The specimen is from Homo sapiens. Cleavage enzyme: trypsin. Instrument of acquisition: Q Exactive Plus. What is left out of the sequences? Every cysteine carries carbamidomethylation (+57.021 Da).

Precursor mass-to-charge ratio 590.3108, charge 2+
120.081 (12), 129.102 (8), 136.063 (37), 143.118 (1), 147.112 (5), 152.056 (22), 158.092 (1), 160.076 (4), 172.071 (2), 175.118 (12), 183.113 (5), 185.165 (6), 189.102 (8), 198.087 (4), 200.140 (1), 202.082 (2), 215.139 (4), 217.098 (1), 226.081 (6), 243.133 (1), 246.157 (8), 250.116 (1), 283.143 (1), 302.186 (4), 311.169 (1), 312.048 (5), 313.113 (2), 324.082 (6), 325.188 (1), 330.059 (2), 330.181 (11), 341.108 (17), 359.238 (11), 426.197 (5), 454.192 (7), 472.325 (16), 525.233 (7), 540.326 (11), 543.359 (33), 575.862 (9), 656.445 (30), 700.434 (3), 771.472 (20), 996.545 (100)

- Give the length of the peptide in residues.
  It contains 10 residues.

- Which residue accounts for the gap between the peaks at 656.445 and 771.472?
  Gap 115.027: aspartate (D), residue mass 115.027.

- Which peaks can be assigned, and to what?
  175.118 = y1+; 246.157 = y2+; 359.238 = y3+; 472.325 = y4+; 543.359 = y5+; 656.445 = y6+; 771.472 = y7+; 158.092 = y1-NH3+; 183.113 = b2-H3PO4+; 311.169 = b3-H3PO4+; 426.197 = b4-H3PO4+

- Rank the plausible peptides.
  1) IS[Phospho]QDLALIAR 99%

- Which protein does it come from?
  Centrosomal protein of 170 kDa (CEP170, Q5SW79), residues 1305 to 1314; the same sequence is also encoded elsewhere (other genes: 1).

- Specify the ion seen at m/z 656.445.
  Peak at m/z 656.445, assigned y6+: the last 6 residues (LALIAR), charge 1+.